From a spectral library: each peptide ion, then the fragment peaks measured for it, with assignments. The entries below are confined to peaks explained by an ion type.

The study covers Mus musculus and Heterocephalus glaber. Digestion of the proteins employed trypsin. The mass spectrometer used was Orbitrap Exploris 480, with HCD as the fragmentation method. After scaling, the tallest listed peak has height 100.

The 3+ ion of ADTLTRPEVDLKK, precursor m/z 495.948
129.10 100 y1-H2O
130.09 16 y1-NH3
147.11 28 y1
159.08 30 a2
187.07 38 b2
242.19 10 internal-LK
270.11 6 b3-H2O
275.21 17 y2
288.12 8 b3
388.29 25 y3
472.29 7 internal-TLTR
492.79 6 y8^2
543.32 78 y9^2
599.86 43 y10^2
650.39 66 y11^2
698.90 22 y12-H2O^2
699.38 16 y12-NH3^2
707.90 28 y12^2
828.48 13 y7
Probability correct: 99%

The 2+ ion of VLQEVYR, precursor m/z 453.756
136.08 5 imm Y
175.12 11 y1
185.17 46 a2
213.16 10 b2
242.15 5 internal-LQ
258.11 3 internal-QE
321.16 7 y2-NH3
338.18 13 y2
338.67 15 y5-H2O^2
357.18 3 internal-QEV
437.25 17 y3
548.28 3 y4-H2O
566.29 41 y4
676.34 10 y5-H2O
677.33 23 y5-NH3
694.35 100 y5
807.44 27 y6
Probability correct: 99%

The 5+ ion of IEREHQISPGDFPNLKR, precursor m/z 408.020
120.08 88 imm F
314.20 70 y5^2
383.20 57 b10^3
387.74 42 y6^2
397.20 100 b6^2
445.25 25 y7^2
473.76 29 y8^2
488.25 52 b8-H2O^2
488.75 23 b8-NH3^2
497.26 84 b8^2
530.34 30 y4
627.40 99 y5
665.34 52 b5
Probability correct: 99%

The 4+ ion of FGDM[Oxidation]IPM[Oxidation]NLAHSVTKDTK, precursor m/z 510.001
110.07 20 imm H
120.08 100 imm F
129.10 19 y1-H2O
147.11 15 y1
230.15 11 y2-H2O
248.16 53 y2
320.09 24 internal-GDM[Oxidation]
320.13 35 b3
359.14 14 internal-PM[Oxidation]N
363.19 10 y3
375.17 12 internal-M[Oxidation]NL
403.16 8 b4-CH4SO
467.16 54 b4
486.58 10 y13^3
486.92 11 y13^3 13C
493.77 12 y9^2
552.25 22 a5
580.24 30 b5
592.33 15 y5
607.33 20 y11^2
691.41 10 y6
697.38 34 y13-CH4SO^2
729.38 22 y13^2
778.44 25 y7
915.48 18 y8
Probability correct: 99%

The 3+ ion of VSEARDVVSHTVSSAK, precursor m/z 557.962
110.07 94 imm H
129.10 94 y1-H2O
130.09 52 y1-NH3
147.11 45 y1
217.08 30 internal-SE
365.20 54 y7^2
392.21 56 y4
399.71 28 y8-H2O^2
491.28 49 y5
551.96 79 precursor-H2O^3
591.30 51 b11^2
592.33 95 y6
658.33 81 b6
675.34 53 b13-H2O^2
729.39 71 y7
757.39 71 b7
777.90 36 y15-H2O^2
786.90 100 y15^2
816.42 35 y8
856.45 36 b8
925.48 56 b9-H2O
943.49 90 b9
Probability correct: 99%